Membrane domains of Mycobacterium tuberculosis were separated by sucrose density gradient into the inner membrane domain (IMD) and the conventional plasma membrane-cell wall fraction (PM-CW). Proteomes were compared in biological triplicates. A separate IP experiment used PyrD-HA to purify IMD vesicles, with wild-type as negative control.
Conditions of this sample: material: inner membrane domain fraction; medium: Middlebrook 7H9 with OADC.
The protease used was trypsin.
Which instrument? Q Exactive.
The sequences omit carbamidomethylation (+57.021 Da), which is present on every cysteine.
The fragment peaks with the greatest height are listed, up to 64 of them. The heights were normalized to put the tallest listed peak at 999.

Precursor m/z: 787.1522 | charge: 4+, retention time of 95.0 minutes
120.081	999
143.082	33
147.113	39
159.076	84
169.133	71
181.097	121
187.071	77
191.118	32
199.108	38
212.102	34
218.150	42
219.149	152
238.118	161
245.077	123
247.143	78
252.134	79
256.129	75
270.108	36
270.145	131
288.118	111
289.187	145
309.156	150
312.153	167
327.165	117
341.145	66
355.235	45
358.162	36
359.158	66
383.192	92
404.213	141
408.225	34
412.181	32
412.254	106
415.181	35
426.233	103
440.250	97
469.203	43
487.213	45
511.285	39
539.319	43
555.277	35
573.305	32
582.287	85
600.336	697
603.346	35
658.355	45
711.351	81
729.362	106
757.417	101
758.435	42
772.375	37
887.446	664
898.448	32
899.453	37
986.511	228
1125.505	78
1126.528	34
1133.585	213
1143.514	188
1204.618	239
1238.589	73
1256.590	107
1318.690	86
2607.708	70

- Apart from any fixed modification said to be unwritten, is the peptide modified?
  None.

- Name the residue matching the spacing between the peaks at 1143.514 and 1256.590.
  The match is leucine or isoleucine (L/I): gap 113.076, residue mass 113.084.

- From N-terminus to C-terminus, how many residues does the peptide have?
  Residues: 32.

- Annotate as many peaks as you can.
  147.113 y1 +K
218.150 y2 +A
289.187 y3 +A
404.213 y4 +D
600.336 y6 +PV
887.446 y9 +TGE
986.511 y10 +V
1133.585 y11 +F
1204.618 y12 +A
143.082 b2 +AA
359.158 b4 +SE
487.213 b6 +AG
899.453 b10
1143.514 b12 +DE
1256.590 b13 +L
212.102 b3-H2O
341.145 b4-H2O
412.181 b5-H2O
469.203 b6-H2O
582.287 b7-H2O
1125.505 b12-H2O
1238.589 b13-H2O
159.076 int(AS)
181.097 int(PT-H2O)
187.071 int(EG)
199.108 int(PT)
219.149 int(FV-CO)
238.118 int(GPT-H2O)
245.077 int(DE)
247.143 int(FV)
252.134 int(PTA-H2O)
256.129 int(GPT)
270.108 int(ASE-H2O)
270.145 int(PTA)
288.118 int(ASE)
312.153 int(PVD)
327.165 int(GPTA)
358.162 int(LDE)
383.192 int(GEPV)
415.181 int(EGLD)
120.081 imm. F

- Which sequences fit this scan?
  AASEAGIEGLDELFVGPTAIAFVTGEPVDAAK (99%)

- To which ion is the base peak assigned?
  The signal at m/z 120.081 corresponds to imm. F, namely the immonium ion of phenylalanine.

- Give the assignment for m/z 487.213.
  Peak m/z 487.213 -> b6: the first 6 residues (AASEAG), charge 1+.